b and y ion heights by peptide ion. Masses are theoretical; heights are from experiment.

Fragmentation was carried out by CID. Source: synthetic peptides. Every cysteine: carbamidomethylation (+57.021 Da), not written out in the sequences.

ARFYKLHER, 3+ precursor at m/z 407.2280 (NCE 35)
mass:175.119, i:0.54, ion:y1
mass:188.111, i:0.04, ion:b3(2+)
mass:221.114, i:0.59, ion:y3(2+)
mass:228.146, i:0.08, ion:b2
mass:277.656, i:0.40, ion:y4(2+)
mass:304.162, i:0.40, ion:y2
mass:333.690, i:0.07, ion:b5(2+)
mass:341.703, i:0.17, ion:y5(2+)
mass:375.214, i:0.24, ion:b3
mass:390.232, i:0.72, ion:b6(2+)
mass:423.235, i:0.07, ion:y6(2+)
mass:441.220, i:1.00, ion:y3
mass:458.761, i:0.60, ion:b7(2+)
mass:496.769, i:0.21, ion:y7(2+)
mass:523.283, i:0.31, ion:b8(2+)
mass:538.277, i:0.37, ion:b4
mass:554.305, i:0.41, ion:y4
mass:666.372, i:0.44, ion:b5
mass:682.399, i:0.05, ion:y5
mass:779.456, i:0.05, ion:b6
mass:845.463, i:0.01, ion:y6
mass:916.515, i:0.01, ion:b7
mass:1045.558, i:0.01, ion:b8

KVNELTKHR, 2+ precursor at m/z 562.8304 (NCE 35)
mass:175.119, i:0.11, ion:y1
mass:228.171, i:0.01, ion:b2
mass:236.132, i:0.01, ion:b4(2+)
mass:271.164, i:0.01, ion:y4(2+)
mass:312.178, i:0.02, ion:y2
mass:342.214, i:0.01, ion:b3
mass:343.198, i:0.02, ion:b6(2+)
mass:392.227, i:0.02, ion:y6(2+)
mass:407.245, i:0.02, ion:b7(2+)
mass:440.273, i:0.07, ion:y3
mass:449.249, i:0.03, ion:y7(2+)
mass:471.256, i:0.06, ion:b4
mass:475.775, i:0.03, ion:b8(2+)
mass:498.783, i:0.15, ion:y8(2+)
mass:541.320, i:1.00, ion:y4
mass:584.340, i:0.02, ion:b5
mass:654.405, i:0.04, ion:y5
mass:685.388, i:0.08, ion:b6
mass:783.447, i:0.01, ion:y6
mass:813.483, i:0.01, ion:b7
mass:897.490, i:0.01, ion:y7
mass:950.542, i:0.07, ion:b8
mass:996.559, i:0.36, ion:y8

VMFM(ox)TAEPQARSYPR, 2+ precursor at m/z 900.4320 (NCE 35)
mass:272.172, i:0.05, ion:y2
mass:378.185, i:0.05, ion:b3
mass:435.235, i:0.09, ion:y3
mass:439.236, i:0.02, ion:y7(2+)
mass:487.762, i:0.84, ion:y8(2+)
mass:522.267, i:0.12, ion:y4
mass:525.220, i:0.05, ion:b4
mass:552.283, i:0.07, ion:y9(2+)
mass:587.802, i:0.20, ion:y10(2+)
mass:626.268, i:0.08, ion:b5
mass:638.326, i:0.15, ion:y11(2+)
mass:678.368, i:0.04, ion:y5
mass:683.318, i:0.08, ion:b12(2+)
mass:697.305, i:0.08, ion:b6
mass:749.405, i:0.06, ion:y6
mass:764.850, i:0.03, ion:b13(2+)
mass:785.378, i:0.15, ion:y13(2+)
mass:813.376, i:0.19, ion:b14(2+)
mass:826.347, i:0.32, ion:b7
mass:850.898, i:0.20, ion:y14(2+)
mass:877.464, i:0.09, ion:y7
mass:923.400, i:0.01, ion:b8
mass:974.517, i:1.00, ion:y8
mass:1051.459, i:0.02, ion:b9
mass:1103.559, i:0.04, ion:y9
mass:1122.496, i:0.03, ion:b10
mass:1174.596, i:0.02, ion:y10
mass:1278.597, i:0.06, ion:b11
mass:1365.629, i:0.04, ion:b12
mass:1422.679, i:0.01, ion:y12
mass:1528.692, i:0.10, ion:b13
mass:1569.748, i:0.01, ion:y13
mass:1625.745, i:0.02, ion:b14

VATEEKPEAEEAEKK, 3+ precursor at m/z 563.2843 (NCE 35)
mass:171.113, i:0.04, ion:b2
mass:238.147, i:0.01, ion:y4(2+)
mass:272.160, i:0.02, ion:b3
mass:275.208, i:0.10, ion:y2
mass:302.669, i:0.01, ion:y5(2+)
mass:329.674, i:0.01, ion:b6(2+)
mass:367.190, i:0.01, ion:y6(2+)
mass:378.200, i:0.01, ion:b7(2+)
mass:401.203, i:0.01, ion:b4
mass:402.709, i:0.05, ion:y7(2+)
mass:404.250, i:0.01, ion:y3
mass:442.722, i:0.01, ion:b8(2+)
mass:467.230, i:0.01, ion:y8(2+)
mass:475.287, i:0.03, ion:y4
mass:478.240, i:0.01, ion:b9(2+)
mass:604.330, i:0.04, ion:y5
mass:607.283, i:0.02, ion:b11(2+)
mass:658.341, i:0.01, ion:b6
mass:708.846, i:0.13, ion:y12(2+)
mass:733.373, i:0.02, ion:y6
mass:755.393, i:0.01, ion:b7
mass:759.370, i:1.00, ion:y13(2+)
mass:771.370, i:0.02, ion:b14(2+)
mass:794.889, i:0.20, ion:y14(2+)
mass:804.410, i:0.02, ion:y7
mass:884.436, i:0.02, ion:b8
mass:933.452, i:0.01, ion:y8
mass:955.473, i:0.01, ion:b9
mass:1030.505, i:0.03, ion:y9
mass:1084.516, i:0.01, ion:b10
mass:1158.600, i:0.01, ion:y10
mass:1213.558, i:0.01, ion:b11
mass:1284.595, i:0.01, ion:b12
mass:1287.643, i:0.01, ion:y11
mass:1413.638, i:0.01, ion:b13
mass:1416.685, i:0.01, ion:y12

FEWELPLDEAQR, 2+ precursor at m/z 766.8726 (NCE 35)
mass:277.118, i:0.03, ion:b2
mass:303.178, i:0.01, ion:y2
mass:366.188, i:0.01, ion:y6(2+)
mass:374.215, i:0.02, ion:y3
mass:414.714, i:0.01, ion:y7(2+)
mass:463.198, i:0.04, ion:b3
mass:471.256, i:0.01, ion:y8(2+)
mass:503.257, i:0.03, ion:y4
mass:592.240, i:0.12, ion:b4
mass:618.284, i:0.04, ion:y5
mass:628.817, i:0.20, ion:y10(2+)
mass:693.338, i:0.01, ion:y11(2+)
mass:705.324, i:0.40, ion:b5
mass:731.368, i:0.02, ion:y6
mass:802.377, i:0.01, ion:b6
mass:828.421, i:1.00, ion:y7
mass:915.461, i:0.02, ion:b7
mass:941.505, i:0.18, ion:y8
mass:1030.488, i:0.02, ion:b8
mass:1070.548, i:0.07, ion:y9
mass:1159.531, i:0.01, ion:b9
mass:1230.568, i:0.01, ion:b10
mass:1256.627, i:0.05, ion:y10
mass:1358.626, i:0.01, ion:b11

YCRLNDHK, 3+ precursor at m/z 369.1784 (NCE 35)
mass:142.589, i:0.02, ion:y2(2+)
mass:147.113, i:0.22, ion:y1
mass:200.103, i:0.05, ion:y3(2+)
mass:257.124, i:0.18, ion:y4(2+)
mass:284.172, i:0.67, ion:y2
mass:297.147, i:0.14, ion:b4(2+)
mass:313.666, i:0.18, ion:y5(2+)
mass:324.101, i:0.34, ion:b2
mass:354.168, i:0.45, ion:b5(2+)
mass:391.717, i:0.34, ion:y6(2+)
mass:399.199, i:0.11, ion:y3
mass:411.682, i:0.90, ion:b6(2+)
mass:471.732, i:1.00, ion:y7(2+)
mass:480.202, i:0.67, ion:b3
mass:480.211, i:0.67, ion:b7(2+)
mass:513.242, i:0.16, ion:y4
mass:593.286, i:0.03, ion:b4
mass:626.326, i:0.06, ion:y5
mass:707.329, i:0.01, ion:b5
mass:822.356, i:0.01, ion:b6

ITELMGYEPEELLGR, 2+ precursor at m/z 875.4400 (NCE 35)
mass:344.182, i:0.09, ion:b3
mass:345.224, i:0.03, ion:y3
mass:457.266, i:0.10, ion:b4
mass:458.309, i:0.07, ion:y4
mass:553.280, i:0.01, ion:y9(2+)
mass:587.351, i:0.03, ion:y5
mass:588.306, i:0.15, ion:b5
mass:645.328, i:0.06, ion:b6
mass:647.311, i:0.02, ion:y11(2+)
mass:703.853, i:0.05, ion:y12(2+)
mass:716.394, i:0.01, ion:y6
mass:768.374, i:0.08, ion:y13(2+)
mass:808.391, i:0.26, ion:b7
mass:813.446, i:0.88, ion:y7
mass:818.898, i:0.02, ion:y14(2+)
mass:937.434, i:0.34, ion:b8
mass:942.489, i:0.70, ion:y8
mass:1034.486, i:0.01, ion:b9
mass:1105.552, i:0.27, ion:y9
mass:1162.574, i:1.00, ion:y10
mass:1163.529, i:0.48, ion:b10
mass:1292.572, i:0.03, ion:b11
mass:1293.614, i:0.32, ion:y11
mass:1405.656, i:0.04, ion:b12
mass:1406.698, i:0.07, ion:y12
mass:1518.740, i:0.10, ion:b13
mass:1535.741, i:0.02, ion:y13
mass:1575.761, i:0.01, ion:b14
mass:1636.789, i:0.01, ion:y14

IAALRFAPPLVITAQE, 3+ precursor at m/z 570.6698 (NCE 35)
mass:185.128, i:0.01, ion:b2
mass:256.166, i:0.01, ion:b3
mass:263.179, i:0.01, ion:b5(2+)
mass:276.119, i:0.06, ion:y2
mass:336.713, i:0.01, ion:b6(2+)
mass:347.156, i:0.01, ion:y3
mass:369.250, i:0.02, ion:b4
mass:372.232, i:0.10, ion:b7(2+)
mass:420.758, i:0.04, ion:b8(2+)
mass:448.204, i:0.12, ion:y4
mass:469.285, i:0.06, ion:b9(2+)
mass:525.351, i:0.13, ion:b5
mass:525.827, i:0.13, ion:b10(2+)
mass:561.288, i:0.10, ion:y5
mass:575.361, i:0.09, ion:b11(2+)
mass:631.903, i:0.36, ion:b12(2+)
mass:660.356, i:0.06, ion:y6
mass:671.380, i:0.01, ion:y12(2+)
mass:672.419, i:0.01, ion:b6
mass:682.427, i:0.26, ion:b13(2+)
mass:717.945, i:0.16, ion:b14(2+)
mass:743.456, i:0.27, ion:b7
mass:763.440, i:0.08, ion:y14(2+)
mass:773.440, i:0.06, ion:y7
mass:781.974, i:1.00, ion:b15(2+)
mass:798.959, i:0.02, ion:y15(2+)
mass:840.509, i:0.02, ion:b8
mass:870.493, i:0.03, ion:y8
mass:937.562, i:0.01, ion:b9
mass:967.546, i:0.03, ion:y9
mass:1050.646, i:0.01, ion:b10
mass:1149.714, i:0.03, ion:b11

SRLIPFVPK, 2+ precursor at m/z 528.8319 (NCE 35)
mass:244.140, i:0.36, ion:b2
mass:244.166, i:0.36, ion:y2
mass:284.184, i:0.01, ion:b5(2+)
mass:294.181, i:0.01, ion:y5(2+)
mass:343.234, i:0.02, ion:y3
mass:350.723, i:0.01, ion:y6(2+)
mass:357.224, i:0.02, ion:b3
mass:407.253, i:0.03, ion:b7(2+)
mass:407.265, i:0.03, ion:y7(2+)
mass:455.779, i:0.02, ion:b8(2+)
mass:470.309, i:0.07, ion:b4
mass:485.316, i:0.01, ion:y8(2+)
mass:490.302, i:0.01, ion:y4
mass:567.361, i:0.01, ion:b5
mass:587.355, i:0.05, ion:y5
mass:700.439, i:0.01, ion:y6
mass:714.430, i:0.05, ion:b6
mass:813.498, i:1.00, ion:b7
mass:813.523, i:1.00, ion:y7
mass:910.551, i:0.10, ion:b8
mass:969.624, i:0.01, ion:y8

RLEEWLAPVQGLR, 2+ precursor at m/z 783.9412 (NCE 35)
mass:270.192, i:0.06, ion:b2
mass:288.203, i:0.01, ion:y2
mass:335.206, i:0.01, ion:y6(2+)
mass:345.224, i:0.05, ion:y3
mass:399.235, i:0.30, ion:b3
mass:414.224, i:0.03, ion:b6(2+)
mass:427.266, i:0.02, ion:y8(2+)
mass:473.283, i:0.04, ion:y4
mass:498.269, i:0.02, ion:b8(2+)
mass:520.306, i:0.01, ion:y9(2+)
mass:528.278, i:0.47, ion:b4
mass:572.352, i:0.02, ion:y5
mass:640.343, i:0.10, ion:b11(2+)
mass:649.349, i:0.01, ion:y11(2+)
mass:669.404, i:0.47, ion:y6
mass:705.891, i:0.02, ion:y12(2+)
mass:714.357, i:0.13, ion:b5
mass:740.441, i:0.41, ion:y7
mass:827.441, i:0.32, ion:b6
mass:853.525, i:0.26, ion:y8
mass:898.478, i:0.88, ion:b7
mass:995.531, i:0.03, ion:b8
mass:1039.605, i:1.00, ion:y9
mass:1094.599, i:0.26, ion:b9
mass:1168.647, i:0.54, ion:y10
mass:1222.658, i:0.21, ion:b10
mass:1279.679, i:0.17, ion:b11
mass:1297.690, i:0.18, ion:y11
mass:1392.763, i:0.26, ion:b12
mass:1410.774, i:0.30, ion:y12

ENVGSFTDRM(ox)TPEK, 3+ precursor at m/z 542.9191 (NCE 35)
mass:187.108, i:0.01, ion:y3(2+)
mass:244.093, i:0.01, ion:b2
mass:276.155, i:0.01, ion:y2
mass:311.149, i:0.01, ion:y5(2+)
mass:343.161, i:0.01, ion:b3
mass:373.208, i:0.01, ion:y3
mass:389.200, i:0.01, ion:y6(2+)
mass:400.183, i:0.01, ion:b4
mass:446.713, i:0.03, ion:y7(2+)
mass:474.256, i:0.01, ion:y4
mass:487.215, i:0.01, ion:b5
mass:497.237, i:0.09, ion:y8(2+)
mass:503.733, i:0.01, ion:b9(2+)
mass:570.771, i:0.20, ion:y9(2+)
mass:577.251, i:0.01, ion:b10(2+)
mass:614.287, i:0.11, ion:y10(2+)
mass:621.291, i:0.01, ion:y5
mass:634.283, i:0.03, ion:b6
mass:642.798, i:1.00, ion:y11(2+)
mass:676.301, i:0.01, ion:b12(2+)
mass:692.332, i:0.17, ion:y12(2+)
mass:735.331, i:0.01, ion:b7
mass:740.822, i:0.01, ion:b13(2+)
mass:749.354, i:0.01, ion:y13(2+)
mass:777.392, i:0.01, ion:y6
mass:850.358, i:0.01, ion:b8
mass:892.419, i:0.01, ion:y7
mass:1140.535, i:0.01, ion:y9

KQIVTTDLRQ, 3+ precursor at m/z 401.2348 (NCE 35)
mass:129.084, i:0.13, ion:b2(2+)
mass:147.076, i:0.30, ion:y1
mass:152.092, i:0.01, ion:y2(2+)
mass:208.634, i:0.09, ion:y3(2+)
mass:235.160, i:0.07, ion:b4(2+)
mass:257.161, i:0.06, ion:b2
mass:266.148, i:0.37, ion:y4(2+)
mass:285.684, i:0.34, ion:b5(2+)
mass:303.178, i:0.37, ion:y2
mass:316.672, i:0.75, ion:y5(2+)
mass:336.208, i:0.24, ion:b6(2+)
mass:367.196, i:0.41, ion:y6(2+)
mass:370.245, i:0.24, ion:b3
mass:393.721, i:0.22, ion:b7(2+)
mass:416.262, i:0.75, ion:y3
mass:450.263, i:0.27, ion:b8(2+)
mass:469.313, i:0.46, ion:b4
mass:473.272, i:0.12, ion:y8(2+)
mass:528.314, i:0.72, ion:b9(2+)
mass:531.289, i:1.00, ion:y4
mass:537.301, i:0.24, ion:y9(2+)
mass:570.361, i:0.55, ion:b5
mass:632.336, i:0.34, ion:y5
mass:671.409, i:0.18, ion:b6
mass:733.384, i:0.09, ion:y6
mass:786.436, i:0.09, ion:b7
mass:899.520, i:0.01, ion:b8